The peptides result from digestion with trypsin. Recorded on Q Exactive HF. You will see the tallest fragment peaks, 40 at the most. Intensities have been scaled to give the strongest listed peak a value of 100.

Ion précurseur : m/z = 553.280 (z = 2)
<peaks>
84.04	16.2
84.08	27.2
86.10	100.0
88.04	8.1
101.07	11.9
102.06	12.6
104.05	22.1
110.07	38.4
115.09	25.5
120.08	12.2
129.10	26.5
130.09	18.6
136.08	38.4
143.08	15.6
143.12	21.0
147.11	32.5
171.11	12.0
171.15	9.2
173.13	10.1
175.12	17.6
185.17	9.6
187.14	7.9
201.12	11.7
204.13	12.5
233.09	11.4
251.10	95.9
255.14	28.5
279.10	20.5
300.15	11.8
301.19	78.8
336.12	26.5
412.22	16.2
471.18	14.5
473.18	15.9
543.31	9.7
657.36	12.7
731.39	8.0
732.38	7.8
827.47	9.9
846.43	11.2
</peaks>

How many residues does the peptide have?
10 residues long.

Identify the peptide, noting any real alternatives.
1. DYGIEVQPGK | high, 99%

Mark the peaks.
86.10: Imm-L/I, 251.10: a2, 301.19: y3, 136.08: Imm-Y, 147.11: y1, 84.08: Imm-K-NH3, 129.10: y1-H2O, 336.12: b3, 143.12: int(GI-CO), 279.10: b2, 130.09: y1-NH3, 84.04: Imm-E-H2O, 412.22: y4-NH3, 657.36: y6, 102.06: Imm-E, 204.13: y2, 171.11: int(GI), 101.07: Imm-Q, 300.15: int(GIE), 827.47: y8, 88.04: a1

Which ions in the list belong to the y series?
y1, y2, y3, y6 and y8.

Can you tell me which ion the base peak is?
m/z 86.10 = Imm-L/I; the immonium ion of leucine or isoleucine.

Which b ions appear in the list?
b2 and b3.